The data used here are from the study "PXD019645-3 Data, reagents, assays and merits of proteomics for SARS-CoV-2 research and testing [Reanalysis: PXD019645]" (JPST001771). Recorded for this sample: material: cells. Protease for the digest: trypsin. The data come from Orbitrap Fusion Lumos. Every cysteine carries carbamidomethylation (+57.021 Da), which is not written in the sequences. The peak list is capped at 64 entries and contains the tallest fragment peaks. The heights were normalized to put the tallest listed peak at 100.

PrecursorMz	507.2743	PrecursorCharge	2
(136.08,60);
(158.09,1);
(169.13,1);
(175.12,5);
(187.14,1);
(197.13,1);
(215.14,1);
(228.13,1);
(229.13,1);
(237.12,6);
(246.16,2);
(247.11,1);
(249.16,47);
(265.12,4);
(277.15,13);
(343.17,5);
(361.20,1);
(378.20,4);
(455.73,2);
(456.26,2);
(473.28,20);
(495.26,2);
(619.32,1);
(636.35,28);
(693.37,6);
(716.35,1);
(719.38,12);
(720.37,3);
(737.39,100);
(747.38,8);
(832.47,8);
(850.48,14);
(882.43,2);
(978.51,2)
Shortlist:
#1 YLTYLNAR | 0.99
Mods: none
Monoisotopic mass: 1012.5342 Da
Share of listed intensity explained: 93%
Cleavages seen: 6 of 7
Residues whose order the peaks leave open: L5-N6
Peak assignments: 175.12 [y(1)+]; 246.16 [y(2)+]; 473.28 [y(4)+]; 636.35 [y(5)+]; 737.39 [y(6)+]; 850.48 [y(7)+]; 277.15 [b(2)+]; 378.20 [b(3)+]; 158.09 [y(1)-NH3+]; 229.13 [y(2)-NH3+]; 343.17 [y(3)-NH3+]; 456.26 [y(4)-NH3+]; 619.32 [y(5)-NH3+]; 719.38 [y(6)-H2O+]; 720.37 [y(6)-NH3+]; 832.47 [y(7)-H2O+]; 249.16 [a(2)+]; 187.14 [LT-CO internal]; 197.13 [LT-H2O internal]; 215.14 [LT internal]; 228.13 [LN internal]; 237.12 [TY-CO internal]; 247.11 [TY-H2O internal]; 265.12 [TY internal]; 136.08 [Imm-Y]